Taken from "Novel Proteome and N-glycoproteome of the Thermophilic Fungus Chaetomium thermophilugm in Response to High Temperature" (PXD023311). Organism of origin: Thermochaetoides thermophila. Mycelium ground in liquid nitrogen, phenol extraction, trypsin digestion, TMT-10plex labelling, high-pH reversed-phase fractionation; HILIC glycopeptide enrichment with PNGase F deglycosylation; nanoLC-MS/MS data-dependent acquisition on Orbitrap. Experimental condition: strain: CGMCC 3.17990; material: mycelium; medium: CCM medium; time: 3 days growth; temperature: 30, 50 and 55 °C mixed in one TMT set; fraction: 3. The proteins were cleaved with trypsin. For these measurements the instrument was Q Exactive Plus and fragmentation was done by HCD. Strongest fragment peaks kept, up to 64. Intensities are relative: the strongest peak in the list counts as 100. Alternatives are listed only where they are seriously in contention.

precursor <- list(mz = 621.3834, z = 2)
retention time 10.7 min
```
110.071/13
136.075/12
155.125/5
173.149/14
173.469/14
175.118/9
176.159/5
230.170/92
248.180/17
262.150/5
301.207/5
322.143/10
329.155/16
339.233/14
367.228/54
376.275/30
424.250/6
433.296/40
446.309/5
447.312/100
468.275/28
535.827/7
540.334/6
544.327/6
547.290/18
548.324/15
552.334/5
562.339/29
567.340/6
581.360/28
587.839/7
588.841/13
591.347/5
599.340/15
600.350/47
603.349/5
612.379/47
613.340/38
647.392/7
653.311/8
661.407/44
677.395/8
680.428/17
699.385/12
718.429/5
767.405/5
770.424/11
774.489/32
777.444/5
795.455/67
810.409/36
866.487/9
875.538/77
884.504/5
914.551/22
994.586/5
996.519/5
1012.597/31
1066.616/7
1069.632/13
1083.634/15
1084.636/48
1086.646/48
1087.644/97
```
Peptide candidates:
- (tmt)-HTIVDAK(tmt) (0.99)
Precursor error: -1.8 ppm
Intensity explained: 48%
Bond coverage: 6 of 6
Protein match: NDT80 domain-containing protein (CTHT_0065380, G0SG81)
Position in protein: 137-143
Precursor neutral mass: 1240.752 Da
Labelled peaks: 110.071 (immonium H), 230.170 (intact tag), 339.233 (a1), 367.228 (b1), 376.275 (y1), 447.312 (y2), 468.275 (b2), 544.327 (y3-H2O), 562.339 (y3), 581.360 (b3), 612.379 (precursor-H2O²⁺), 661.407 (y4), 680.428 (b4), 774.489 (y5), 777.444 (b5-H2O), 795.455 (b5), 866.487 (b6), 875.538 (y6)